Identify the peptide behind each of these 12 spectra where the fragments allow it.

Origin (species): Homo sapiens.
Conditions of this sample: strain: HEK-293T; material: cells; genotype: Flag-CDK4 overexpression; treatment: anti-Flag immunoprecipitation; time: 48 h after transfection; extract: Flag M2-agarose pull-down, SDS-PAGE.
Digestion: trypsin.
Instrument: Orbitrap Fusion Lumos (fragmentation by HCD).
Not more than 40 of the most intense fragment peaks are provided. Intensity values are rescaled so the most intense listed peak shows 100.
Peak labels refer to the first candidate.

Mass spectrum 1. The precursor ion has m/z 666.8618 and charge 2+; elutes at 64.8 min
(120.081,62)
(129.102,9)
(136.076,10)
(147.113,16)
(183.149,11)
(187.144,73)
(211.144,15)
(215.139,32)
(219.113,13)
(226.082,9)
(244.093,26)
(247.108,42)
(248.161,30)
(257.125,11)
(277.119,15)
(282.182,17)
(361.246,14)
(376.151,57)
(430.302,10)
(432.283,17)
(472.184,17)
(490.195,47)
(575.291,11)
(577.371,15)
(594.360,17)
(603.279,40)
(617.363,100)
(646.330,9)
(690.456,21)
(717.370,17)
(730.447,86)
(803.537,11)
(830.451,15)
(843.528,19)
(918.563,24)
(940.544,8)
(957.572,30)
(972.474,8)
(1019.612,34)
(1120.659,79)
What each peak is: 147.113: y1 | 248.161: y2 | 361.246: y3 | 432.283: y4 | 617.363: y6 | 730.447: y7 | 843.528: y8 | 957.572: y9 | 247.108: b2 | 376.151: b3 | 490.195: b4 | 603.279: b5 | 972.474: b9 | 129.102: y1-H2O | 940.544: y9-NH3 | 472.184: b4-H2O | 219.113: a2 | 187.144: int. LT-CO | 215.139: int. LT | 226.082: int. EN-H2O | 244.093: int. EN | 257.125: int. GQA | 277.119: int. FE | 120.081: immonium F
Hits:
1. (fo)-AFENLLGQALTK	0.90
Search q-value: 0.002; Protein: LIM domain only protein 7 (LMO7, Q8WWI1); Protein positions: 195-206; Residues the ladder does not order: A1-F2, G7-Q8

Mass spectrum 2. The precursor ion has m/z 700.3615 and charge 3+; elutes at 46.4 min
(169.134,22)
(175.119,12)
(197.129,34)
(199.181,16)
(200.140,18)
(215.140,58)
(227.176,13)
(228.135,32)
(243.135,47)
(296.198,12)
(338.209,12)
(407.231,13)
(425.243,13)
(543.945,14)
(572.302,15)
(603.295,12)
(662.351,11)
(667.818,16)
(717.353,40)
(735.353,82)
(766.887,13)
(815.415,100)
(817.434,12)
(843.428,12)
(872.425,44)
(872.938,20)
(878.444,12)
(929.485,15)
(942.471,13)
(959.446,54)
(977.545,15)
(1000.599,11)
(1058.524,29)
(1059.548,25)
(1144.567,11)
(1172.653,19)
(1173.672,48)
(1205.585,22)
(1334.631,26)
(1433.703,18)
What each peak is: 175.119: y1 | 735.353: y6 | 959.446: y8 | 1058.524: y9 | 1205.585: y10 | 603.295: y10^2+ | 1334.631: y11 | 667.818: y11^2+ | 1433.703: y12 | 717.353: y12^2+ | 766.887: y13^2+ | 815.415: y14^2+ | 243.135: b2 | 338.209: b3-H2O | 215.140: a2 | 169.134: int. PV-CO | 197.129: int. PV | 199.181: int. LL-CO | 200.140: int. LN-CO | 227.176: int. LL | 228.135: int. LN | 296.198: int. PVV | 425.243: int. PVVE
Hits:
1. ELLNPVVEFVSHPSTTC(pam)R	0.70
2. none of these	0.30

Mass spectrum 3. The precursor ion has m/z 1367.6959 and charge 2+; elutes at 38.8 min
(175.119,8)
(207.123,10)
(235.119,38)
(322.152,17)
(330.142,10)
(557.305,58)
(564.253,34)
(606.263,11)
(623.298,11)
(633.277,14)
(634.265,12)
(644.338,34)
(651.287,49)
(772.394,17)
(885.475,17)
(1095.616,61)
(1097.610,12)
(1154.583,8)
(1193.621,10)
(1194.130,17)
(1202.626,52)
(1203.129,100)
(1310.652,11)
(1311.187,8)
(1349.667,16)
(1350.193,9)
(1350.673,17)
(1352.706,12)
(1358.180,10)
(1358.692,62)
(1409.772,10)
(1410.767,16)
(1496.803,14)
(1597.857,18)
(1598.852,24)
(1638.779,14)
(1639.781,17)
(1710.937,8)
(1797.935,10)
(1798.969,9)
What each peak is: 175.119: y1 | 557.305: y5 | 644.338: y6 | 772.394: y7 | 885.475: y8 | 1095.616: y10 | 1409.772: y14 | 1496.803: y15 | 1597.857: y16 | 1710.937: y17 | 1202.626: y24^2+ | 330.142: b3 | 564.253: b5 | 651.287: b6 | 1638.779: b17 | 1193.621: y24-H2O^2+ | 1194.130: y24-NH3^2+ | 633.277: b6-H2O | 634.265: b6-NH3 | 1358.180: prec-H2O^2+ | 1358.692: prec-NH3^2+ | 207.123: int. PH-CO | 235.119: int. PH | 322.152: int. PHS | 1203.129: y24^2+ 13C | 1410.767: y14 13C | 1598.852: y16 13C | 1639.781: b17 13C
Hits:
1. NSQPHSPTSSLTSGGSLPLLQSPPSTR as its M+1 isotope	0.99
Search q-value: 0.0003; Protein: Angiomotin (AMOT, Q4VCS5); Protein positions: 304-330; Residues the ladder does not order: N1-Q3, P4-H5, P7-S10, G14-L17, P18-L19, P23-T26

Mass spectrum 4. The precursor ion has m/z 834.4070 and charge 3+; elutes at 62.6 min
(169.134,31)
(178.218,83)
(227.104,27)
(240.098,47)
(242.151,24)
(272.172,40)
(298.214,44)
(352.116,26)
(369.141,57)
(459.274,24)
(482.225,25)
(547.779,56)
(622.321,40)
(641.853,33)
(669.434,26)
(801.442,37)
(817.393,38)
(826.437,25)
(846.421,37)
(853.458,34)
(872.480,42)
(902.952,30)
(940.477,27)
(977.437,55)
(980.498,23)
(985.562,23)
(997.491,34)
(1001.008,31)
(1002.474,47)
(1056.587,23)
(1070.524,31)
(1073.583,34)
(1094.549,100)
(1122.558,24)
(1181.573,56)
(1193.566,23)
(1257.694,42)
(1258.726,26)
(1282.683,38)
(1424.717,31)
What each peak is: 272.172: y2 | 940.477: y7 | 997.491: y8 | 1094.549: y9 | 547.779: y9^2+ | 1181.573: y10 | 1122.558: y18^2+ | 240.098: b2-H2O | 369.141: b3-H2O | 482.225: b4-H2O
Hits:
1. EQELFFFHELSPGSC(pam)FFLPR	0.35
2. none of these	0.65

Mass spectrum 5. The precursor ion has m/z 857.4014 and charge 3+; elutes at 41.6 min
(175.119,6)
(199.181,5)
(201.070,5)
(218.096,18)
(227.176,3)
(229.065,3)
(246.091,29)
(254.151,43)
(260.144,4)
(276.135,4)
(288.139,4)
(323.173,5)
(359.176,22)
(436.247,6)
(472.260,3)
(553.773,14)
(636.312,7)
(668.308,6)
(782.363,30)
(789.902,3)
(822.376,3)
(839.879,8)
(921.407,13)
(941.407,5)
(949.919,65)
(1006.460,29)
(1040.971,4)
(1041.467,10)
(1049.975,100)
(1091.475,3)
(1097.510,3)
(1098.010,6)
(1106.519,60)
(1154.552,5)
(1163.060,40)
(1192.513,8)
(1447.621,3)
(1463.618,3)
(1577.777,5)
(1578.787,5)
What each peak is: 175.119: y1 | 636.312: y5 | 822.376: y7 | 553.773: y9^2+ | 668.308: y11^2+ | 782.363: y13^2+ | 839.879: y14^2+ | 921.407: y15^2+ | 949.919: y16^2+ | 1006.460: y17^2+ | 1049.975: y18^2+ | 1163.060: y20^2+ | 246.091: b2 | 359.176: b3 | 472.260: b4 | 941.407: y16-NH3^2+ | 1040.971: y18-H2O^2+ | 1041.467: y18-NH3^2+ | 1097.510: y19-H2O^2+ | 1098.010: y19-NH3^2+ | 1154.552: y20-NH3^2+ | 218.096: a2 | 199.181: int. LI-CO | 227.176: int. LI | 260.144: int. C(pam)L-CO | 288.139: int. C(pam)L
Hits:
1. AC(pam)LISLGYDVENDRQGEAEFNR	0.75
2. none of these	0.25

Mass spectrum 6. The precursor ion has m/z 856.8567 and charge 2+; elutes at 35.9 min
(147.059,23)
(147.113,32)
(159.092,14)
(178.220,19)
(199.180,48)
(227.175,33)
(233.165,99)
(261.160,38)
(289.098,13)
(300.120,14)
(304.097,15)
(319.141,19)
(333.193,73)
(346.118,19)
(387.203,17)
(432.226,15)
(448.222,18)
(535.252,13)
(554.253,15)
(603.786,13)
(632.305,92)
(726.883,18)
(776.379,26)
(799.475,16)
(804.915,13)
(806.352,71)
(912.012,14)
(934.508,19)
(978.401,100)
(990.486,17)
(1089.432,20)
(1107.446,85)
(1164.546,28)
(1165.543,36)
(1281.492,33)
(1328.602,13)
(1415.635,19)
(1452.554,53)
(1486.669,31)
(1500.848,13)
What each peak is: 147.113: y1 | 333.193: y2 | 448.222: y3 | 535.252: y4 | 632.305: y5 | 1281.492: y10 | 1452.554: y12 | 261.160: b2 | 432.226: b4 | 806.352: b7 | 233.165: a2 | 300.120: int. PSD | 319.141: int. FGN | 159.092: immonium W
Hits:
1. LFGNM(cam)EGDC(cam)PSDWK	0.25
2. LFGNMEGD(cam)C(cam)PSDWK	0.25
3. LFGNME(cam)GDC(cam)PSDWK	0.20
4. none of these	0.30
These differ only in where the modification sits.

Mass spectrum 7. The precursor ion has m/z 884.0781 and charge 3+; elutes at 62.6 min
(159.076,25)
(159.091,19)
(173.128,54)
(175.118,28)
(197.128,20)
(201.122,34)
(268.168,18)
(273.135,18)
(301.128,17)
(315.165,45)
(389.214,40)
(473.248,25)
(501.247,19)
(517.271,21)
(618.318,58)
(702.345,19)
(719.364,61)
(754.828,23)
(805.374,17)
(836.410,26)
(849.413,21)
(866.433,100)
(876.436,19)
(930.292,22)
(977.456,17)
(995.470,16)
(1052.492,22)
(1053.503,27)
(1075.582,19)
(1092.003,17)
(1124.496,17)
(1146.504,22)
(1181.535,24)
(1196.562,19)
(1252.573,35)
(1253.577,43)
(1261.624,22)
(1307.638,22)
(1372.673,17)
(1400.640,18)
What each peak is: 389.214: y3 | 517.271: y4 | 618.318: y5 | 719.364: y6 | 866.433: y7 | 995.470: y8 | 1181.535: y9 | 1252.573: y10 | 201.122: b2 | 315.165: b3 | 501.247: b4 | 702.345: y6-NH3 | 849.413: y7-NH3 | 977.456: y8-H2O | 173.128: a2 | 473.248: a4 | 273.135: int. NW-CO | 301.128: int. NW | 159.091: immonium W | 1253.577: y10 13C
Hits:
1. SLNWSSFVDNTFAE(cam)EFTTQNQK	0.50
2. SLNWSSFVDNTFAEE(cam)FTTQNQK	0.25
3. none of these	0.25
These differ only in where the modification sits.

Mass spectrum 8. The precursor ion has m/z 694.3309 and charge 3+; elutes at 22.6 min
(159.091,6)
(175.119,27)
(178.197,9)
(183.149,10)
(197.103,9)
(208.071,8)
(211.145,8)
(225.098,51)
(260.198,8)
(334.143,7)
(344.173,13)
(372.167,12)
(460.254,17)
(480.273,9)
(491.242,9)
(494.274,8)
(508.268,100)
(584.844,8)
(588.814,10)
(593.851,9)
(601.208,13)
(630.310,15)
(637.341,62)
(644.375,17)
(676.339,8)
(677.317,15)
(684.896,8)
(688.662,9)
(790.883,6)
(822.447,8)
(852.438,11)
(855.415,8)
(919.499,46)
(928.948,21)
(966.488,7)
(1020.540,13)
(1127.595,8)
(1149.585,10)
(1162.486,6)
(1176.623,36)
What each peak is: 175.119: y1 | 494.274: y4 | 822.447: y7 | 919.499: y8 | 460.254: y8^2+ | 1020.540: y9 | 1149.585: y10 | 790.883: y13^2+ | 855.415: y14^2+ | 928.948: y15^2+ | 225.098: b2 | 372.167: b3 | 1162.486: b9 | 197.103: a2 | 344.173: a3 | 688.662: prec-NH3^3+
Hits:
1. SHFEC(cam)E(me)KETPQSLAFTR	0.50
2. SHFEC(cam)EK(me)ETPQSLAFTR	0.25
3. SHFE(me)C(cam)EKETPQSLAFTR	0.10
4. SHFEC(cam)EKE(me)TPQSLAFTR	0.05
These differ only in where the modification sits.
Protein: Tight junction protein 2 (TJP2, Q9UDY2); Protein positions: 611-627

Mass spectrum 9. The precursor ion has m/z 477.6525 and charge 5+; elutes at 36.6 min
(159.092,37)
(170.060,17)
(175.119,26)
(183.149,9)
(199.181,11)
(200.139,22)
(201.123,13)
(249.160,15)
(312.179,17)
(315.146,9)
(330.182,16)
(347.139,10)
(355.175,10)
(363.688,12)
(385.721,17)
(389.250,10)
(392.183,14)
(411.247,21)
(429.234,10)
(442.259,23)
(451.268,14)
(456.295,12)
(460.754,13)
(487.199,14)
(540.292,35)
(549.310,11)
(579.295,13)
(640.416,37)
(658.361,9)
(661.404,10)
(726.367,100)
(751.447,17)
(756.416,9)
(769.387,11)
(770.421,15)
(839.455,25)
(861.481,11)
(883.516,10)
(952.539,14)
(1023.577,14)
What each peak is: 175.119: y1 | 312.179: y2 | 411.247: y3 | 540.292: y4 | 726.367: y5 | 363.688: y5^2+ | 839.455: y6 | 952.539: y7 | 1023.577: y8 | 756.416: y12^2+ | 861.481: y14^2+ | 347.139: b3 | 355.175: y5-NH3^2+ | 487.199: b5-H2O | 159.092: immonium W
Hits:
1. C(pam)TAASASPLHTHLALLWEVHR	0.70
2. none of these	0.30

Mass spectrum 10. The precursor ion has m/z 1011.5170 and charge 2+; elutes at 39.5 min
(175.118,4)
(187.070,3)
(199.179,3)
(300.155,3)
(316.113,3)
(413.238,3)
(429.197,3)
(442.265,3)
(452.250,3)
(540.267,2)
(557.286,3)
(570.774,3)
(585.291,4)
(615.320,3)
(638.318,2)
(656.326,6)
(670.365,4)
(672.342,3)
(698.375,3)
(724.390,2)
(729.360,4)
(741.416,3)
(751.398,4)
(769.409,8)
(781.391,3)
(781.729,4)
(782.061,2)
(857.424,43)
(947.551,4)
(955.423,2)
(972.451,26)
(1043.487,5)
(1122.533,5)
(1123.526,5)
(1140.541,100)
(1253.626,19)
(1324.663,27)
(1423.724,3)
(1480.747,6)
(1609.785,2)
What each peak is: 175.118: y1 | 615.320: y7 | 672.342: y8 | 729.360: y9 | 857.424: y11 | 972.451: y12 | 1043.487: y13 | 1140.541: y14 | 570.774: y14^2+ | 1253.626: y15 | 1324.663: y16 | 1423.724: y17 | 1480.747: y18 | 1609.785: y19 | 413.238: b4 | 698.375: b7 | 769.409: b8 | 955.423: y12-NH3 | 1122.533: y14-H2O | 1123.526: y14-NH3 | 751.398: b8-H2O | 199.179: a2 | 741.416: a8 | 187.070: int. GE | 300.155: int. LGE | 316.113: int. GEE | 429.197: int. LGEE
Hits:
1. LLGEEGVALPAN(deam)GAGGPGGASAR	0.99
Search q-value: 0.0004; Protein: Solute carrier family 12 member 9 (SLC12A9, Q9BXP2); Protein positions: 13-35; Residues the ladder does not order: L1-E4, G13-A14, P17-A22

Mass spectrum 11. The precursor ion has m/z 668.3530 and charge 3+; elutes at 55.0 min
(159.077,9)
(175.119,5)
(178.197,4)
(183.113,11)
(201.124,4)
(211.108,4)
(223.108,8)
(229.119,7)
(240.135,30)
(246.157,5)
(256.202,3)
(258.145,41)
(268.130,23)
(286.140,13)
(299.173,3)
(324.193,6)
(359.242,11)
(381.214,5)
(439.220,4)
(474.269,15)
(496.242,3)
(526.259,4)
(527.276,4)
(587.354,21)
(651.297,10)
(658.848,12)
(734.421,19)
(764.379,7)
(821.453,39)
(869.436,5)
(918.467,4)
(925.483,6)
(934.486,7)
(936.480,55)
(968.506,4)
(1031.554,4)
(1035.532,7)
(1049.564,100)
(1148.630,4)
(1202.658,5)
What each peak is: 651.297: y6 | 764.379: y7 | 934.486: y9 | 1035.532: y10 | 299.173: b2 | 869.436: b7 | 968.506: b8 | 381.214: b3-NH3
Hits:
1. (cam)-LQVELDNVTGLLSQSDSK	0.40
2. none of these	0.60

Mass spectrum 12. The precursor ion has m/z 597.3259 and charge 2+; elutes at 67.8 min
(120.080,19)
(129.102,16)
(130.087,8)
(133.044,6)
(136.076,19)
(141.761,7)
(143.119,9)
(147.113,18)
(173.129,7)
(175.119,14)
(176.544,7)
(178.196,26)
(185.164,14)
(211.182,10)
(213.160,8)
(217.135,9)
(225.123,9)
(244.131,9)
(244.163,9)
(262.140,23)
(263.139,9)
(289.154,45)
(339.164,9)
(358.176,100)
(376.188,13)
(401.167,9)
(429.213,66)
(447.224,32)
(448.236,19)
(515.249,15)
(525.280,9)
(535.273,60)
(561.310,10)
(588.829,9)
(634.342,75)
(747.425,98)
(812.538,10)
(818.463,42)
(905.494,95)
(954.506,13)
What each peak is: 147.113: y1 | 262.140: y2 | 448.236: y4 | 535.273: y5 | 634.342: y6 | 747.425: y7 | 818.463: y8 | 905.494: y9 | 289.154: b2 | 376.188: b3 | 447.224: b4 | 129.102: y1-H2O | 130.087: y1-NH3 | 244.131: y2-H2O | 358.176: b3-H2O | 429.213: b4-H2O | 185.164: int. IV-CO | 213.160: int. IV | 120.080: immonium F
Hits:
1. (fo)-FLSAIVSSVDK	0.85
2. none of these	0.15
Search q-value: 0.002; Protein: Ras GTPase-activating-like protein IQGAP1 (IQGAP1, P46940); Protein positions: 1145-1155; Residues the ladder does not order: F1-L2, S8-V9